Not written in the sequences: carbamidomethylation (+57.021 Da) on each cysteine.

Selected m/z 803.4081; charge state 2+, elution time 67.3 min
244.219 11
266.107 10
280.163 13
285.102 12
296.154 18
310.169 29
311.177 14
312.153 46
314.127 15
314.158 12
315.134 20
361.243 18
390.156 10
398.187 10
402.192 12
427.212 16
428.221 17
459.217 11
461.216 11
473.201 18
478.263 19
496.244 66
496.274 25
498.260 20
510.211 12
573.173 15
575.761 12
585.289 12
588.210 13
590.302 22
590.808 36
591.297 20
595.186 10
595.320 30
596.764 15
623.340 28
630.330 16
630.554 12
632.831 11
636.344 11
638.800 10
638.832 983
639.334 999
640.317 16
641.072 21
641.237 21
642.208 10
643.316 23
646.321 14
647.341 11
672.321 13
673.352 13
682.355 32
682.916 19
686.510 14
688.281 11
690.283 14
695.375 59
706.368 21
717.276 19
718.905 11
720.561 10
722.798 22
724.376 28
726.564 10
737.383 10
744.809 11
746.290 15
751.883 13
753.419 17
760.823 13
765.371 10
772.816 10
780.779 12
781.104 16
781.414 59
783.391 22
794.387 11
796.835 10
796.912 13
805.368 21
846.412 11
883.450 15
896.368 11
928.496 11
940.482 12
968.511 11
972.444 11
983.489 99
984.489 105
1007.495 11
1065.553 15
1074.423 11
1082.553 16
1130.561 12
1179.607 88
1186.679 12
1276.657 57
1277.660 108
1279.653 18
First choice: ESLPPVTTWVWYK
Conf.: high
Theoretical neutral mass: 1604.8239 Da; Share of listed intensity explained: 68%; Cleavages seen: 9 of 12; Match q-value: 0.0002; Peptide ends: one end was not made by the enzyme; Order not fixed by the main ion series: E1-S2, T8-W9, Y12-K13
Peak identities: [(310.169, "y2+"), (496.244, "y3+"), (595.320, "y4+"), (983.489, "y7+"), (1082.553, "y8+"), (1179.607, "y9+"), (590.302, "y9++"), (1276.657, "y10+"), (638.832, "y10++"), (695.375, "y11++"), (427.212, "b4+"), (623.340, "b6+"), (724.376, "b7+"), (630.330, "y10-NH3++"), (312.153, "b3-H2O+"), (706.368, "b7-H2O+"), (496.274, "int PPVTT"), (639.334, "y10++ iso1"), (984.489, "y7+ iso1")]

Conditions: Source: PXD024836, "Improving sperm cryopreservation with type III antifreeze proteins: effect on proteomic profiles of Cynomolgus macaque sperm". Proteolytic enzyme: trypsin. MS used: timsTOF Pro.